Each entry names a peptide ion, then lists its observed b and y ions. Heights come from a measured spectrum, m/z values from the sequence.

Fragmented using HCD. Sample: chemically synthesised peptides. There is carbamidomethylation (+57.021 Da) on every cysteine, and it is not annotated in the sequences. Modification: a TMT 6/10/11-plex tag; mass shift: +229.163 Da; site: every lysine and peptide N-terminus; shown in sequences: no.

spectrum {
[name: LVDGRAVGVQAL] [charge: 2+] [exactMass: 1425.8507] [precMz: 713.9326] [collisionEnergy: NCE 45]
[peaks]
[132.102, 470] y1|[203.139, 150] y2|[331.198, 80] y3|[343.254, 999] b1|[421.258, 90] b6(2+)|[442.323, 440] b2|[470.793, 40] b7(2+)|[487.287, 10] y5|[499.303, 210] b8(2+)|[548.837, 80] b9(2+)|
[557.350, 929] b3|[586.356, 30] y6|[612.867, 120] b10(2+)|[614.371, 150] b4|[657.393, 130] y7|[770.472, 30] b5|[813.494, 50] y8|[841.509, 20] b6|[870.516, 679] y9|[940.578, 20] b7|
[985.543, 60] y10|[997.599, 50] b8|[1084.611, 130] y11|[1096.668, 20] b9
}

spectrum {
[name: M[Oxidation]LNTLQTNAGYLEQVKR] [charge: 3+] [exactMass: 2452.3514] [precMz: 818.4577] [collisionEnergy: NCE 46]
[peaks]
[175.119, 999] y1|[266.692, 20] y2(2+)|[316.226, 50] y3(2+)|[377.206, 360] b1|[380.256, 110] y4(2+)|[490.290, 210] b2|[501.319, 90] y6(2+)|[532.377, 140] y2|[582.851, 20] y7(2+)|[604.333, 220] b3|
[611.361, 40] y8(2+)|[631.445, 80] y3|[646.880, 40] y9(2+)|[703.901, 60] y10(2+)|[705.380, 350] b4|[759.504, 190] y4|[818.454, 170] y12(2+)|[888.546, 110] y5|[1001.630, 130] y6|[1047.571, 60] b7|
[1164.694, 60] y7|[1221.715, 190] y8|[1232.651, 40] b9|[1292.752, 120] y9|[1406.795, 80] y10|[1507.843, 80] y11|[1635.902, 30] y12
}

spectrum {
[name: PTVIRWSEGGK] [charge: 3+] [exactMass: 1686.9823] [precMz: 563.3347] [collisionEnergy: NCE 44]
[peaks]
[217.152, 40] y2(2+)|[376.276, 350] y1|[398.766, 210] b5(2+)|[428.271, 579] b2|[433.297, 240] y2|[490.319, 999] y3|[524.790, 60] y7(2+)|[527.339, 969] b3|[581.333, 70] y8(2+)|[599.843, 70] b8(2+)|
[619.361, 410] y4|[630.867, 50] y9(2+)|[640.423, 350] b4|[681.391, 100] y10(2+)|[706.393, 619] y5|[892.473, 400] y6|[1361.774, 40] y10
}

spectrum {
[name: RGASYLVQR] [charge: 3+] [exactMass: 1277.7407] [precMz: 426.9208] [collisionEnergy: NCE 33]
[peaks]
[175.119, 709] y1|[193.639, 120] b1(2+)|[201.627, 40] y3(2+)|[222.150, 70] b2(2+)|[257.669, 50] b3(2+)|[258.169, 60] y4(2+)|[301.185, 160] b4(2+)|[303.178, 270] y2|[339.700, 20] y5(2+)|[382.716, 430] b5(2+)|
[383.216, 130] y6(2+)|[402.246, 689] y3|[439.258, 999] b6(2+)|[488.793, 490] b7(2+)|[515.330, 370] y4|[552.822, 190] b8(2+)|[601.362, 10] b4|[678.393, 90] y5|[764.425, 60] b5|[765.425, 60] y6|
[836.462, 20] y7|[877.509, 100] b6|[893.484, 30] y8|[976.578, 30] b7
}

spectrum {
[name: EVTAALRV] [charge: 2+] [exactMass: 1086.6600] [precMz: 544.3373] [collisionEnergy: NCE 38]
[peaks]
[118.086, 40] y1|[274.187, 60] y2|[359.213, 440] b1|[387.271, 30] y3|[458.281, 210] b2|[485.798, 509] b7(2+)|[529.346, 90] y5|[559.329, 260] b3|[630.366, 749] b4|[701.403, 999] b5|
[729.462, 270] y7|[814.487, 270] b6
}

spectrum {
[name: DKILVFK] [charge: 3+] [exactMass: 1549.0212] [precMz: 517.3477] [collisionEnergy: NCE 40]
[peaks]
[345.197, 470] b1|[351.731, 539] b2(2+)|[376.276, 569] y1|[408.273, 699] b3(2+)|[464.815, 999] b4(2+)|[514.349, 440] b5(2+)|[523.344, 889] y2|[587.884, 110] b6(2+)|[603.423, 430] y6(2+)|[622.413, 619] y3|
[702.455, 140] b2|[735.497, 470] y4|[815.539, 150] b3|[848.581, 180] y5|[928.623, 220] b4|[1027.692, 130] b5|[1174.760, 40] b6
}

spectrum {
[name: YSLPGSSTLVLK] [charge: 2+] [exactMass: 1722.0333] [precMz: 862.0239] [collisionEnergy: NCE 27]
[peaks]
[376.276, 330] y1|[393.234, 270] b1|[480.266, 280] b2|[489.360, 250] y2|[565.853, 60] y9(2+)|[588.428, 120] y3|[593.350, 999] b3|[622.395, 20] y10(2+)|[690.402, 20] b4|[701.512, 40] y4|
[747.424, 30] b5|[802.560, 30] y5|[834.456, 50] b6|[889.592, 40] y6|[921.488, 30] b7|[976.624, 30] y7|[1022.536, 30] b8|[1130.698, 529] y9|[1135.620, 40] b9|[1234.688, 60] b10|
[1243.782, 40] y10|[1330.814, 80] y11|[1347.772, 60] b11
}

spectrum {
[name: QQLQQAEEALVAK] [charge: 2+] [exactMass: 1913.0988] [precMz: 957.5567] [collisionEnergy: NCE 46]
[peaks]
[358.229, 999] b1|[376.276, 330] y1|[447.313, 330] y2|[486.287, 989] b2|[546.381, 130] y3|[599.371, 400] b3|[659.465, 60] y4|[727.430, 350] b4|[730.502, 40] y5|[855.489, 190] b5|
[859.545, 20] y6|[926.526, 80] b6|[1055.568, 60] b7|[1059.625, 10] y8|[1184.611, 70] b8|[1255.648, 20] b9
}

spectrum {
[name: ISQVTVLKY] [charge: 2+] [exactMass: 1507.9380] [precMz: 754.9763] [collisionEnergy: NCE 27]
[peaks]
[343.254, 569] b1|[430.286, 200] b2|[539.339, 250] y2|[540.337, 80] y7(2+)|[558.345, 260] b3|[652.423, 380] y3|[657.413, 370] b4|[664.439, 999] b8(2+)|[751.492, 170] y4|[758.461, 250] b5|
[852.539, 480] y5|[857.529, 300] b6|[951.608, 250] y6|[970.613, 200] b7|[1079.666, 150] y7|[1166.698, 679] y8
}

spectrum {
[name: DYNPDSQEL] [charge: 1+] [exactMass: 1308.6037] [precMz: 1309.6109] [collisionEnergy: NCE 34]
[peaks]
[345.197, 569] b1|[508.260, 380] b2|[622.303, 999] b3|[688.315, 110] y6|[719.356, 130] b4|[834.383, 589] b5|[921.415, 130] b6|[1049.474, 120] b7|[1178.516, 120] b8
}